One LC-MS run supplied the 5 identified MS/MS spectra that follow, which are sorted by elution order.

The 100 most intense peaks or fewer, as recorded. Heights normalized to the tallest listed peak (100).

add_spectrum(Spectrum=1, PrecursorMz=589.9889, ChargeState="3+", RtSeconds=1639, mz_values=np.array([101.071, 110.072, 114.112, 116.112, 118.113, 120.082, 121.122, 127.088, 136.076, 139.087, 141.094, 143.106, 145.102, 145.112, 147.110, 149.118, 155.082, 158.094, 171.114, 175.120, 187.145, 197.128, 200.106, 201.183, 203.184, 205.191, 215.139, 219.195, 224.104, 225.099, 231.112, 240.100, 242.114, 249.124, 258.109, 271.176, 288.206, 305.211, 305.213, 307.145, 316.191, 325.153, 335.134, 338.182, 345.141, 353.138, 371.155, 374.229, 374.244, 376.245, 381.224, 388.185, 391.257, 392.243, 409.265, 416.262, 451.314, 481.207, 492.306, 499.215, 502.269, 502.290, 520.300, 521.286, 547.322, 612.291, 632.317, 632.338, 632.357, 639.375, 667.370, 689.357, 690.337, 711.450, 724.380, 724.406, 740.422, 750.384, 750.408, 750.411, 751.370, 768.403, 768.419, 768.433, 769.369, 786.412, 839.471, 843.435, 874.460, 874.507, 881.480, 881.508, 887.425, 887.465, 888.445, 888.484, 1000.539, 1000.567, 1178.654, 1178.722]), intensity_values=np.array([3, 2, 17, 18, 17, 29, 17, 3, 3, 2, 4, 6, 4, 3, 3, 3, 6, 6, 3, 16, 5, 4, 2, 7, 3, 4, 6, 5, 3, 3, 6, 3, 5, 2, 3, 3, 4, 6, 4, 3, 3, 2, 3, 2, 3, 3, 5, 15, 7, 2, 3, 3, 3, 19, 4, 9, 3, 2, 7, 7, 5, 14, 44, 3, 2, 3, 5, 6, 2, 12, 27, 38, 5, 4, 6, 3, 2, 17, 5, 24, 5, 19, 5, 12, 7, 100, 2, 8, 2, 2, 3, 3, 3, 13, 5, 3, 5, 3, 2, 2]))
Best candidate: [iTRAQ8plex]-SQFTITPGSEQIR
Conf.: 99%
Precursor error: -1.2 ppm
Bonds covered: 11 of 12
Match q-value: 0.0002
Protein's organism: Felis catus
Matched peaks:
ion	m/z
imm Q	101.071
tag reporter	114.112
tag reporter	116.112
tag reporter	118.113
tag reporter	121.122
PG-CO internal	127.088
PG internal	155.082
y(1)-NH3	158.094
y(1)	175.120
TI-CO internal	187.145
TI-H2O internal	197.128
TI internal	215.139
PGS-H2O internal	224.104
FT-H2O internal	231.112
EQ-H2O internal	240.100
PGS internal	242.114
FT internal	249.124
EQ internal	258.109
y(2)-NH3	271.176
y(2)	288.206
whole tag	305.213
SEQ internal	345.141
PGSE internal	371.155
b(1)	392.243
y(3)	416.262
a(2)	492.306
PGSEQ internal	499.215
b(2)-H2O	502.290
b(2)	520.300
y(5)	632.338
a(3)	639.375
b(3)	667.370
y(6)	689.357
a(4)	740.422
b(4)-H2O	750.408
y(7)-H2O	768.403
b(4)	768.419
y(7)-NH3	769.369
y(7)	786.412
b(5)	881.508
y(8)	887.465
y(9)	1000.539

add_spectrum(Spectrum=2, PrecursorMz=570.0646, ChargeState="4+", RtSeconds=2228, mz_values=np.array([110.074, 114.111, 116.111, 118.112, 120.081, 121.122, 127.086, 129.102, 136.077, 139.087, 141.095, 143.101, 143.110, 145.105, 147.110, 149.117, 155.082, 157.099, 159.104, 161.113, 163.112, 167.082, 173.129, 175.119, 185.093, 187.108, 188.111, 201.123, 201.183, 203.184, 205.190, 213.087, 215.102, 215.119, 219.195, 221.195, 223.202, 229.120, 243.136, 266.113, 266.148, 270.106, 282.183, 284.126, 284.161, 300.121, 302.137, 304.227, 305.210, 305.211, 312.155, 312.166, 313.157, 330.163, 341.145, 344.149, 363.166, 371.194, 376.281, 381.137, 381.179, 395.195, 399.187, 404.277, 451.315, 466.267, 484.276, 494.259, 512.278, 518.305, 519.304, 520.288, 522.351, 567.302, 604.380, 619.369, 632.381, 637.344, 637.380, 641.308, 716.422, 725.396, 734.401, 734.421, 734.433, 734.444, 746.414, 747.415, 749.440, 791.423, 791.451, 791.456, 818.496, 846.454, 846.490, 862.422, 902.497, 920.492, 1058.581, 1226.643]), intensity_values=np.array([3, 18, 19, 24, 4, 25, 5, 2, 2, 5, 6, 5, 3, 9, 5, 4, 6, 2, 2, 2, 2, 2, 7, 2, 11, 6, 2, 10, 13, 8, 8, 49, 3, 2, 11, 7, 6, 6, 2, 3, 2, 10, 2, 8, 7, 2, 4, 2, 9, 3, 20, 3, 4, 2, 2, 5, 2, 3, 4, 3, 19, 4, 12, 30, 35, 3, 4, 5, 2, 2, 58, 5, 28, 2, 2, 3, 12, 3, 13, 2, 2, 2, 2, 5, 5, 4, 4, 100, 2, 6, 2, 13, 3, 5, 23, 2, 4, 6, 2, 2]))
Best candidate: [iTRAQ8plex]-VDIDVPDVSIEGPDAK[iTRAQ8plex]
Conf.: 99%
Precursor error: -3.0 ppm
Bonds covered: 11 of 15
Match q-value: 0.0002
Protein's organism: Felis catus
Matched peaks:
ion	m/z
tag reporter	114.111
tag reporter	116.111
tag reporter	118.112
tag reporter	121.122
GP-CO internal	127.086
GP internal	155.082
SI-CO internal	173.129
PD-CO internal	185.093
VS internal	187.108
SI internal	201.123
PD internal	213.087
DV internal	215.102
GPD internal	270.106
whole tag	305.211
DVP internal	312.155
DVP internal 13C	313.157
SIE internal	330.163
GPDA internal	341.145
a(1)	376.281
PDVS internal	399.187
b(1)	404.277
y(1)	451.315
b(2)	519.304
y(2)	522.351
y(3)-H2O	619.369
b(3)	632.381
y(3)	637.380
PDVSIE internal	641.308
y(4)-H2O	716.422
y(4)	734.433
b(4)	747.415
y(5)	791.456
b(5)	846.490
y(6)-H2O	902.497
y(6)	920.492
b(9)-H2O	1226.643

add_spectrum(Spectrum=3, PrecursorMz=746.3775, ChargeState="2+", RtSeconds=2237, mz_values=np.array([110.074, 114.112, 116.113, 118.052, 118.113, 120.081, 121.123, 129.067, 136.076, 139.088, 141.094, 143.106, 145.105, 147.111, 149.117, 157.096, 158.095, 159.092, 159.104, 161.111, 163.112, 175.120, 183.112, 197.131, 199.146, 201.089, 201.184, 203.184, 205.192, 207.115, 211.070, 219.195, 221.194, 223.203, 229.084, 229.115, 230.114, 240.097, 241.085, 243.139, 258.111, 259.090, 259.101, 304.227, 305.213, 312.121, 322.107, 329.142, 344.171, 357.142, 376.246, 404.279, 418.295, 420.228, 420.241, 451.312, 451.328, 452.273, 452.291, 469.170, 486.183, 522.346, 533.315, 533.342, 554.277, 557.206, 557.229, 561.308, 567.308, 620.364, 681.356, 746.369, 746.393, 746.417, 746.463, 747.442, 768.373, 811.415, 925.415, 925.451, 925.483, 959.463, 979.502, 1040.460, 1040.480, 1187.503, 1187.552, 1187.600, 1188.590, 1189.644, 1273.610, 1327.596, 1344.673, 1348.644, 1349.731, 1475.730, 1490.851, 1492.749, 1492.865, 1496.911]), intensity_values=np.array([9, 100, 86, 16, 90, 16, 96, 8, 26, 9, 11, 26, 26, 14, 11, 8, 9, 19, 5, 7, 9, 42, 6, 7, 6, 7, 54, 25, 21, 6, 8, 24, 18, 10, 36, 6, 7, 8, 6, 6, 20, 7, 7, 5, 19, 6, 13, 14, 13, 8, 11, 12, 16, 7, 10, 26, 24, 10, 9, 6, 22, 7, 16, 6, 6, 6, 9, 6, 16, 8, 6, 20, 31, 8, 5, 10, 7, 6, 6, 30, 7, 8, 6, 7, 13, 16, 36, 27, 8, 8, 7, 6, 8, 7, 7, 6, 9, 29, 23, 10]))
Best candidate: [iTRAQ8plex]-FDNSYSLWR
Conf.: 99%
Precursor error: -3.8 ppm
Bonds covered: 6 of 8
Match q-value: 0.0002
Protein's organism: Felis catus
Matched peaks:
ion	m/z
tag reporter	114.112
tag reporter	116.113
tag reporter	118.113
tag reporter	121.123
imm Y	136.076
y(1)-NH3	158.095
imm W	159.092
y(1)	175.120
whole tag	305.213
y(2)-NH3	344.171
b(1)	452.273
y(4)	561.308
b(2)	567.308
b(3)	681.356
b(4)	768.373
y(6)	811.415
y(7)	925.451
y(8)	1040.480

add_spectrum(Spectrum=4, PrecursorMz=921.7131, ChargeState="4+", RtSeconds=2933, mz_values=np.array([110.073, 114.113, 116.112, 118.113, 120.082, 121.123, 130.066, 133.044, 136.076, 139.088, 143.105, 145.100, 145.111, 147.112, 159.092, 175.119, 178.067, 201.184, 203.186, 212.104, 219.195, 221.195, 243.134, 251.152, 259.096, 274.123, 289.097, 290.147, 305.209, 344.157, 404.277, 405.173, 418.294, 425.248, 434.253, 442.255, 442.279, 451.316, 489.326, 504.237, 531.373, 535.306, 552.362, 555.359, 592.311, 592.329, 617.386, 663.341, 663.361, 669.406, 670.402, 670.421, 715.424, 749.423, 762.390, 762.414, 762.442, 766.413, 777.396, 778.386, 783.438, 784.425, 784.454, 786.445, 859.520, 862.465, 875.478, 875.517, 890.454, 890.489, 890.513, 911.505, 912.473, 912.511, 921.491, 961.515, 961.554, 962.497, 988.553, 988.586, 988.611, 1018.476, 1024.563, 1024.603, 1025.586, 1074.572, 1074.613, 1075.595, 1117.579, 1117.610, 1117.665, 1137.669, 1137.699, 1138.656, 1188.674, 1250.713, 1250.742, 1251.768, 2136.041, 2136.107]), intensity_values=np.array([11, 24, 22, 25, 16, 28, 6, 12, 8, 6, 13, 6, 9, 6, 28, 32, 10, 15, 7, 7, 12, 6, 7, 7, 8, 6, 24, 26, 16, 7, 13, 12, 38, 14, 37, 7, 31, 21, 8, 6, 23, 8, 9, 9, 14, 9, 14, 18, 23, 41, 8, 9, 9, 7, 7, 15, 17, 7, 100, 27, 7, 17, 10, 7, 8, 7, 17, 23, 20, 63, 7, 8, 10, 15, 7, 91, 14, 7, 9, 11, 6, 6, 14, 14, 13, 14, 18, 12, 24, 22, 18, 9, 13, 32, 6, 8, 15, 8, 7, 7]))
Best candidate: [iTRAQ8plex]-ETGANLAIC[Carbamidomethyl]QWGFDDEANHLLLQNNLPAVR
Conf.: 99%
Precursor error: -6.4 ppm
Bonds covered: 18 of 29
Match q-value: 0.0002
Matched peaks:
ion	m/z
imm H	110.073
tag reporter	114.113
tag reporter	116.112
tag reporter	118.113
tag reporter	121.123
imm C(cam)	133.044
imm W	159.092
y(1)	175.119
TGAN internal	344.157
y(4)-NH3	425.248
b(1)	434.253
y(4)	442.279
b(2)	535.306
y(5)	555.359
b(3)	592.329
b(4)	663.361
y(6)	669.406
y(7)-NH3	766.413
b(5)	777.396
y(7)	783.438
b(6)	890.489
y(8)	911.505
b(7)	961.515
y(9)	1024.603
b(8)	1074.613
y(10)	1137.669
y(11)	1250.742
y(19)	2136.107

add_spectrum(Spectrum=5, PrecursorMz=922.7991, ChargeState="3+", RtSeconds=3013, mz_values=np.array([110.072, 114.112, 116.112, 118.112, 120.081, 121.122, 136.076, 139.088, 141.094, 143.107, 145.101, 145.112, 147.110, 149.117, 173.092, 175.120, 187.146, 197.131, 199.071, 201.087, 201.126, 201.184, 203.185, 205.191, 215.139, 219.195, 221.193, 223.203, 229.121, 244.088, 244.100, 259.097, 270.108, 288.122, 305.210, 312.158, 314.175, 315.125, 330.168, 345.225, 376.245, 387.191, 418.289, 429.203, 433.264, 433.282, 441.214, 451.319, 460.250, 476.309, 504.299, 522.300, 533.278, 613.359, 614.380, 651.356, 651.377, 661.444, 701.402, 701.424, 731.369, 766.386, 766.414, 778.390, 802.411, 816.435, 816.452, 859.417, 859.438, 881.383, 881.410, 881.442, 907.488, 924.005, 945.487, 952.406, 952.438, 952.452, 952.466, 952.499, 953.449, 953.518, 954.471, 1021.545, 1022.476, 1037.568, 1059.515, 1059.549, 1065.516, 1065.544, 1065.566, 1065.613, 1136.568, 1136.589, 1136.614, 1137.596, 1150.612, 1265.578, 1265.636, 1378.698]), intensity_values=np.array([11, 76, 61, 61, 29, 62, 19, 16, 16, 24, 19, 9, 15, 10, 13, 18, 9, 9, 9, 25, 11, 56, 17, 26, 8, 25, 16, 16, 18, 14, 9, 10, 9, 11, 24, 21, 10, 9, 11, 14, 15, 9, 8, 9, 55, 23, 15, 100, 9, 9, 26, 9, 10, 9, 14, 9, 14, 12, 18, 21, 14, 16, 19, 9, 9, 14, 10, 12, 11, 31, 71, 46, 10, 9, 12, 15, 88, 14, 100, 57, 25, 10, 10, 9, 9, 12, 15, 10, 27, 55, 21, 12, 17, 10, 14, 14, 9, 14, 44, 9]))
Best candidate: [iTRAQ8plex]-QAFDDAIAELDTLNEDSYK[iTRAQ8plex]
Conf.: 99%
Precursor error: -3.7 ppm
Bonds covered: 16 of 18
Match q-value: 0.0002
Protein's organism: Felis catus
Matched peaks:
ion	m/z
tag reporter	114.112
tag reporter	116.112
tag reporter	118.112
tag reporter	121.122
imm Y	136.076
whole tag	305.210
LDT-H2O internal	312.158
LDT internal	330.168
b(1)	433.264
y(1)	451.319
a(2)	476.309
b(2)	504.299
y(2)	614.380
b(3)	651.377
y(3)	701.424
b(4)	766.414
y(4)	816.435
b(5)	881.442
y(5)	945.487
b(6)	952.466
y(6)	1059.515
b(7)	1065.544
b(8)	1136.589
b(9)	1265.636
b(10)	1378.698

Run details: The sample derives from Felis catus. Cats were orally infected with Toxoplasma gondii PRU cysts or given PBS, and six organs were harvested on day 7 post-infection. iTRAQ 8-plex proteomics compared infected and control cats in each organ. Sample details: time: 7 days post-infection. Peptides were generated by digestion with trypsin. Spectra were acquired on TripleTOF 5600.